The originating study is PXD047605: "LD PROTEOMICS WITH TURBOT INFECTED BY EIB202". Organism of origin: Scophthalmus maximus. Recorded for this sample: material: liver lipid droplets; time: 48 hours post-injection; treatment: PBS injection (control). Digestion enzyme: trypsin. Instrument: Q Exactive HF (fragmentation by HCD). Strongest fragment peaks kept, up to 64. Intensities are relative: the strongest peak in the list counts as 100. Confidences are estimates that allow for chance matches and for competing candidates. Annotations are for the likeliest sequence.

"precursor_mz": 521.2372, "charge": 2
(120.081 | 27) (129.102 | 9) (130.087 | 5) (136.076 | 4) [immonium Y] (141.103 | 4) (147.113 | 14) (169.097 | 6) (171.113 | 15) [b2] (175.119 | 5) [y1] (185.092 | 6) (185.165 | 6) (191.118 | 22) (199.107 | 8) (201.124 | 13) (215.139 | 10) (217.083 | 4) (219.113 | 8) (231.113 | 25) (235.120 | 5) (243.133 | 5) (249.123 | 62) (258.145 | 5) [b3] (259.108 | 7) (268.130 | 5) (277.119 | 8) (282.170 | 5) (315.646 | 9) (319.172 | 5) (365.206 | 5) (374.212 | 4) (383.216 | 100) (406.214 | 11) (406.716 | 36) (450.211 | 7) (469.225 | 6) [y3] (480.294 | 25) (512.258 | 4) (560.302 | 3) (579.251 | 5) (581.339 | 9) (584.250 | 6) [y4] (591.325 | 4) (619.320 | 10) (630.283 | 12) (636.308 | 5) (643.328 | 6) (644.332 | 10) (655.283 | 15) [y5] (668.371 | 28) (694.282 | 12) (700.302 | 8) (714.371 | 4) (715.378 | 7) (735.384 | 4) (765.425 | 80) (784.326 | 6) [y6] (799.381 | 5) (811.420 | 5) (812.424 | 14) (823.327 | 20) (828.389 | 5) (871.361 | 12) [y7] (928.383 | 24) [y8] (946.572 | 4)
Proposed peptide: LGSEADMYR
Conf.: high, 90%
Modifications: none | Formula: C43H68N12O16S | Mass error: +0.1 ppm | Backbone bonds with an ion: 7 of 8 | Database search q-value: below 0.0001 | Neutral mass: 1040.460 Da | Order not fixed by the main ion series: M7-Y8
Probable second peptide in the scan: EFPSTPHVK (2+), giving 147.113 y1, 277.119 b2, 480.294 y4, 581.339 y5, 668.371 y6, 765.425 y7